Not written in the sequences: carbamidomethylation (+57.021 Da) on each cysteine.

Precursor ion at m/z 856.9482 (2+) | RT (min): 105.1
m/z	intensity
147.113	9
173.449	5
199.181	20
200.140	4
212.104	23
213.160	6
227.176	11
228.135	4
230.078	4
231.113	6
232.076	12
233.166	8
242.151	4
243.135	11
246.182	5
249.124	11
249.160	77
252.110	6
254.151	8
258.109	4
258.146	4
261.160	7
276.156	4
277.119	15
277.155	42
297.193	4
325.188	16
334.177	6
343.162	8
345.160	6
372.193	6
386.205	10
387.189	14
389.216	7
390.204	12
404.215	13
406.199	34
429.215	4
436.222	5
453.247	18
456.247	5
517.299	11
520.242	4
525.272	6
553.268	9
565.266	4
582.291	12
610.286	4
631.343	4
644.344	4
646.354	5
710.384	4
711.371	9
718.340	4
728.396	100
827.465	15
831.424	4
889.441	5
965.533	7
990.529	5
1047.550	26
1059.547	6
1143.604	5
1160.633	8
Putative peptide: YIEFIGYVPNIQEK
Reliability: 99%
Mass error: -0.2 ppm; Protein match: Polysaccharide deacetylase (HMPREF0397_0691, D5RBV6); Order taken from the database: Y1-I2
Peak annotations: y1+ (147.11) | y2+ (276.16) | y3+ (404.22) | y4+ (517.30) | y5+ (631.34) | y6+ (728.40) | y7+ (827.47) | y8+ (990.53) | y9+ (1047.55) | y10+ (1160.63) | b2+ (277.16) | b3+ (406.20) | b4+ (553.27) | y2-H2O+ (258.15) | y3-H2O+ (386.21) | y3-NH3+ (387.19) | y6-H2O+ (710.38) | y6-NH3+ (711.37) | y10-NH3+ (1143.60) | a2+ (249.16) | a4+ (525.27) | internal NI-CO (200.14) | internal PN (212.10) | internal NI (228.14) | internal FI-CO (233.17) | internal IQ (242.15) | internal IE (243.14) | internal EF-CO (249.12) | internal QE (258.11) | internal FI (261.16) | internal EF (277.12) | internal PNI (325.19) | internal IGY (334.18) | internal IEF-H2O (372.19) | internal IEF (390.20) | internal PNIQ (453.25) | internal PNIQE (582.29)
Apparently also in the isolation window: ACLFYGLGADGTVGANK, charge 2, m/z 857.42; its peaks: b2+ (232.08) | b3+ (345.16) | y4+ (389.22) | y7+ (646.35) | y10+ (889.44) | y12+ (1059.55)

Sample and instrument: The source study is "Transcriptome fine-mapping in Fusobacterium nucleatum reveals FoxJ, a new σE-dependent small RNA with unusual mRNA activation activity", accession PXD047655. Sample origin: Fusobacterium nucleatum subsp. nucleatum ATCC 23726. Conditions of this sample: strain: ATCC 23726; material: cells; genome: NZ_CP028109.1. Enzymatic digestion was performed using trypsin. Run on Orbitrap Fusion, fragmented with HCD.